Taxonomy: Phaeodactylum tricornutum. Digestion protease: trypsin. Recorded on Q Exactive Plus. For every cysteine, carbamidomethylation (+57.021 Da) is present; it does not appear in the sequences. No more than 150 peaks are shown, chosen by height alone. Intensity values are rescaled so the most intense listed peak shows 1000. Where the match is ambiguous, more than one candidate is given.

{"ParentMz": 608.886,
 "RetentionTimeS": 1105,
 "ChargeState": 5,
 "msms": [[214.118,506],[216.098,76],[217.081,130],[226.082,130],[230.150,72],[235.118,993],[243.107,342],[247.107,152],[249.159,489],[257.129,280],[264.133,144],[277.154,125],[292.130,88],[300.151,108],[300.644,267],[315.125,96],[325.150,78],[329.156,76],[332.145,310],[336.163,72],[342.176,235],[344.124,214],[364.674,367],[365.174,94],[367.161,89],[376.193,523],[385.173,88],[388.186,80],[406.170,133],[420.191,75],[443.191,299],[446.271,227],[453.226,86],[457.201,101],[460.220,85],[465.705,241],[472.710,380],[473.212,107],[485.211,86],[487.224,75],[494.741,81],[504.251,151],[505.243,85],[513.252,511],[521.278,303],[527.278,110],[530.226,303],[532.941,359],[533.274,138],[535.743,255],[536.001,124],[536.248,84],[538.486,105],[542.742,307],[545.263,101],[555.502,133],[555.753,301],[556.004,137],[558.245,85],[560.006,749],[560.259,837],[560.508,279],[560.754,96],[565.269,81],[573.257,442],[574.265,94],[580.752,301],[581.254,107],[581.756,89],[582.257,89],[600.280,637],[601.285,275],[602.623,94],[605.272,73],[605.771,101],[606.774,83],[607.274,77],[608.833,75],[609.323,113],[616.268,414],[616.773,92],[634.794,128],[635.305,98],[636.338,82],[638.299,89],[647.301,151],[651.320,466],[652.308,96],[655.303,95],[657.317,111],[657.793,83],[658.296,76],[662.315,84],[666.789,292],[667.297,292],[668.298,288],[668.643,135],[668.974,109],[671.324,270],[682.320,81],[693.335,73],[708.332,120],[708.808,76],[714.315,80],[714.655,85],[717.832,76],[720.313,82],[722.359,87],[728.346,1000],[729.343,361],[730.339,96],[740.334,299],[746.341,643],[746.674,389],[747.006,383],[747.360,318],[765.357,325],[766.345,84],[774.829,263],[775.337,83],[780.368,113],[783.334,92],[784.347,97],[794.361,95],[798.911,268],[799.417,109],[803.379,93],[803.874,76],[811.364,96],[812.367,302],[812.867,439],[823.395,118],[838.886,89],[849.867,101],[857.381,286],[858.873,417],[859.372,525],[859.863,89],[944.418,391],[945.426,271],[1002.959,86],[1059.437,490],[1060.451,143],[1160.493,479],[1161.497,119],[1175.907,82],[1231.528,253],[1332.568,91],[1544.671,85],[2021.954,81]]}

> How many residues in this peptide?
The peptide is 29 residues long.

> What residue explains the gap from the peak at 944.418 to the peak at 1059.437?
The spacing comes out at 115.019. That corresponds to aspartate (D), residue mass 115.027.

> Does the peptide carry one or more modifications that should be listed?
No modifications to list.

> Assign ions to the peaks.
m/z 376.19: y3
m/z 513.25: y4
m/z 257.13: y4^2
m/z 600.28: y5
m/z 300.64: y5^2
m/z 671.32: y6
m/z 336.16: y6^2
m/z 728.35: y7
m/z 364.67: y7^2
m/z 857.38: y8
m/z 944.42: y9
m/z 472.71: y9^2
m/z 1059.44: y10
m/z 530.23: y10^2
m/z 1160.49: y11
m/z 580.75: y11^2
m/z 1231.53: y12
m/z 616.27: y12^2
m/z 1332.57: y13
m/z 666.79: y13^2
m/z 774.83: y15^2
m/z 858.87: y17^2
m/z 746.34: y22^3
m/z 214.12: b2
m/z 342.18: b3
m/z 505.24: b4
m/z 292.13: y5-NH3^2
m/z 420.19: y8-H2O^2
m/z 657.79: y13-H2O^2
m/z 849.87: y17-H2O^2
m/z 325.15: b3-NH3
m/z 487.22: b4-H2O
m/z 605.27: precursor-H2O^5
m/z 216.10: GAS internal
m/z 217.08: SE internal
m/z 235.12: PH internal
m/z 243.11: NQ internal
m/z 249.16: YL-CO internal
m/z 277.15: YL internal
m/z 385.17: PASE internal
m/z 406.17: NQY internal
m/z 521.28: PHSAK internal
m/z 365.17: y7^2+i
m/z 473.21: y9^2+i
m/z 581.25: y11^2+i
m/z 581.76: y11^2+2i
m/z 582.26: y11^2+3i
m/z 601.29: y5+i
m/z 616.77: y12^2+i
m/z 658.30: y13-H2O^2+i
m/z 667.30: y13^2+i
m/z 729.34: y7+i
m/z 746.67: y22^3+i
m/z 747.01: y22^3+2i
m/z 775.34: y15^2+i
m/z 859.37: y17^2+i
m/z 945.43: y9+i
m/z 1161.50: y11+i

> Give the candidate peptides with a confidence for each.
{"VNQYLADPHSAKPASETATDSEGASHSNR": 0.99}

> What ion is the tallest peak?
Peak at m/z 728.346, assigned y7: the last 7 residues (GASHSNR), charge 1+.